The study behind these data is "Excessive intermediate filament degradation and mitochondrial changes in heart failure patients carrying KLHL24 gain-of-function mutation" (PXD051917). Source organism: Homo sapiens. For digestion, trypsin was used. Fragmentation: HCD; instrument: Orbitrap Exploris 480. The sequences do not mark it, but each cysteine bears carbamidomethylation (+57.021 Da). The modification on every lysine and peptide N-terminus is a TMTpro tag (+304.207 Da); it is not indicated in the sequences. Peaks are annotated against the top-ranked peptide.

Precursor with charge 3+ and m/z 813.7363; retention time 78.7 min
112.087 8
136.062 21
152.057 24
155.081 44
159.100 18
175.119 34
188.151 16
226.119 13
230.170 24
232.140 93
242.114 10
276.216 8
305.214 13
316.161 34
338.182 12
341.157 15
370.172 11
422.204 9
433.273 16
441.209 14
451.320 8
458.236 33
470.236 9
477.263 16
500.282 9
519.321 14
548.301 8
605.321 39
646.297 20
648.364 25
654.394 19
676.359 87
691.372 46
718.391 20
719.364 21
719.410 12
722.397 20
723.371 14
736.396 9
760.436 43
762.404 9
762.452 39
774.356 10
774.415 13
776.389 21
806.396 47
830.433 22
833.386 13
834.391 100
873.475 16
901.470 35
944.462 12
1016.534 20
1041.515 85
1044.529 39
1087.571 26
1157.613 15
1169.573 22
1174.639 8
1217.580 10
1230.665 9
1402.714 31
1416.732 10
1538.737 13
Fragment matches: 112.087 (Imm-R-NH3), 175.119 (y1), 226.119 (internal-GAP), 242.114 (internal-PGS), 305.214 (intact tag), 370.172 (internal-PGSQ), 441.209 (y4-NH3), 458.236 (y4), 477.263 (b2), 548.301 (b3), 605.321 (b4), 646.297 (y6), 648.364 (a5), 676.359 (b5), 774.356 (y7), 830.433 (b7), 873.475 (a8), 901.470 (b8), 944.462 (y9), 1041.515 (y10), 1169.573 (y12), 1538.737 (y16)
Candidate peptides:
1) GDAGAPGAPGSQGAPGLQGMPGER | 99%
Elemental formula: C95[13C]7H164N30[15N]2O35S | Error: -2.6 ppm | Bonds covered: 13 of 23 | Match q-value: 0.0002 | Protein match: Collagen alpha-1(I) chain (COL1A1, P02452) | Position in protein: 710-733 | Species: Homo sapiens | Neutral mass: 2438.187 Da